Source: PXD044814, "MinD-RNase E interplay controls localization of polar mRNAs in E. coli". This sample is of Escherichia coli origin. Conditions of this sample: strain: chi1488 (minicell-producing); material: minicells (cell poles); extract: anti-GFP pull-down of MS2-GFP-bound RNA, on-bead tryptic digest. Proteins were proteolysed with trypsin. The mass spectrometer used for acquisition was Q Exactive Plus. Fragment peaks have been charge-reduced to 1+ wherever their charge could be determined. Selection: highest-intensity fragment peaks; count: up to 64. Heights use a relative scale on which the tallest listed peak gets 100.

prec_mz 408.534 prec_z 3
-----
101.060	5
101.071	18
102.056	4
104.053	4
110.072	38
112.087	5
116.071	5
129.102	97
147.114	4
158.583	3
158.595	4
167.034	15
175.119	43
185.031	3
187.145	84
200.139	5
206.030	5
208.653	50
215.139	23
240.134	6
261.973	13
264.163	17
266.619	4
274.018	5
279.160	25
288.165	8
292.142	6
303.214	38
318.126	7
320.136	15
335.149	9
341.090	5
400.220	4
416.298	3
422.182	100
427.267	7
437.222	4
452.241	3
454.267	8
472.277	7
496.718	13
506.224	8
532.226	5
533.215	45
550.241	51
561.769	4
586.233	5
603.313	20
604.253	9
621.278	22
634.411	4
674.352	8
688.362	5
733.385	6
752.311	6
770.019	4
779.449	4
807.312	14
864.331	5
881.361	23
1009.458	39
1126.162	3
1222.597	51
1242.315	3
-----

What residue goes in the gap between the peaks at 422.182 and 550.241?
The interval measures 128.059 and matches glutamine (Q), residue mass 128.059.

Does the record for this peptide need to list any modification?
Yes. Present: carbamidomethylation on C9.

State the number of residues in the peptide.
The peptide is 10 residues long.

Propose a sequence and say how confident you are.
TLKEMAQSC[Carbamidomethyl]R
Probability correct: 99%

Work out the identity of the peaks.
imm(Q) at 101.071 | imm(E) at 102.056 | imm(M) at 104.053 | imm(R-NH3) at 112.087 | y1 at 175.119 | a2 at 187.145 | b2 at 215.139 | y4-H2O^2 at 266.619 | y2-NH3 at 318.126 | y2 at 335.149 | y3 at 422.182 | b4-H2O at 454.267 | b4 at 472.277 | y8-NH3^2 at 496.718 | y4-H2O at 532.226 | y4-NH3 at 533.215 | y4 at 550.241 | y9^2 at 561.769 | b5 at 603.313 | y5-NH3 at 604.253 | y5 at 621.278 | b6 at 674.352 | y7-NH3 at 864.331 | y7 at 881.361 | y8 at 1009.458

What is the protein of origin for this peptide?
Glutamate--tRNA ligase (gltX, Q8XBN2), residues 353 to 362.

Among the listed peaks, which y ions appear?
y1, y2, y3, y4, y5, y7, y8 and y9.